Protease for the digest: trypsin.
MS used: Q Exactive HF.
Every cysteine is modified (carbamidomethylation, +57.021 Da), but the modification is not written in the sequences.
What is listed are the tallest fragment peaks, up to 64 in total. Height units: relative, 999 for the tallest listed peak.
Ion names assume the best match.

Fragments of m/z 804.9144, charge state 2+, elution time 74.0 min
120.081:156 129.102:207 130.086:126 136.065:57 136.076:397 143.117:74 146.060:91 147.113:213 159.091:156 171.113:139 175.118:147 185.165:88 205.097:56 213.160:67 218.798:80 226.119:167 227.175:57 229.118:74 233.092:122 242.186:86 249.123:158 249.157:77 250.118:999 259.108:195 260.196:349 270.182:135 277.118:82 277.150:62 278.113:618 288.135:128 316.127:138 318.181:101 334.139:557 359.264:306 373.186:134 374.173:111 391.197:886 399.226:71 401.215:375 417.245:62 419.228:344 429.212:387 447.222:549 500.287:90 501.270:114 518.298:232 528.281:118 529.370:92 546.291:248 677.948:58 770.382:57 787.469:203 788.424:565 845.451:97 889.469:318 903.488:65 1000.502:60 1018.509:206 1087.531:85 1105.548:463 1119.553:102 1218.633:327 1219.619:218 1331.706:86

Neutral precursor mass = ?
The neutral mass is 1607.814 Da, from (m/z − 1.00728) × 2.

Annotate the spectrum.
y1 +R 175.118
y7 788.424
y8 +T 889.469
y9 +E 1018.509
y10 +S 1105.548
y11 +L 1218.633
y12 +L 1331.706
b2 +NY 278.113
b3 +L 391.197
b11 1219.619
y9-18 1000.502
y10-18 1087.531
b3-18 373.186
b3-17 374.173
a2 250.118
internal LL 227.175
internal PSTI 399.226
immonium Y 136.076

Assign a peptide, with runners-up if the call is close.
NYLLSETPSTINTR
Certainty: 0.99
Other possibilities: none

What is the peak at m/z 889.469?
It is y8 at m/z 889.469: the last 8 residues (TPSTINTR), charge 1+.

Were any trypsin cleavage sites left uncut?
None.

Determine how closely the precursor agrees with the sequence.
A theoretical m/z of 804.9150 puts the error at -0.8 ppm.